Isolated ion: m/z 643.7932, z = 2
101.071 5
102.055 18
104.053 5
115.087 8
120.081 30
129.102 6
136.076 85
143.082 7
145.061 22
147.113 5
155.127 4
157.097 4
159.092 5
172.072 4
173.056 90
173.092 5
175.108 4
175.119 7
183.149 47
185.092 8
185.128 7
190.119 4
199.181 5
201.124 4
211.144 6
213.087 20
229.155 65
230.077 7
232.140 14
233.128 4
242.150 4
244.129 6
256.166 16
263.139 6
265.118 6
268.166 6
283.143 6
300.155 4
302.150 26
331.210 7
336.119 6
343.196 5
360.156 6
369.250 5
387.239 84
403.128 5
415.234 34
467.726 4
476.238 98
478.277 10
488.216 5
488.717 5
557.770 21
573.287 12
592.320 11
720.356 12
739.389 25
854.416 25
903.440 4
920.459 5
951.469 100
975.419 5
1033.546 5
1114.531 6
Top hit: [Carbamyl]-EYPDFNFVGR - firm
Chemical formula: C59H79N15O18
Neutral mass: 1285.572 Da
Order not fixed by the main ion series: none
Annotation: y8 (951.47); y8^2 (476.24); b1 (173.06); imm. Y (136.08); imm. F (120.08); y6 (739.39); y7 (854.42); a1 (145.06); y9^2 (557.77); internal-PD (213.09); imm. E (102.06); y2 (232.14); y5 (592.32); y4 (478.28); internal-PD-CO (185.09); y1 (175.12); y3 (331.21); internal-VG-CO (129.10); y9 (1114.53); internal-PDF (360.16); b2 (336.12); y8-NH3^2 (467.73); internal-VG (157.10)

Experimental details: The sample analysed here came from Homo sapiens. Proteins were digested with trypsin. The fragmentation method was HCD.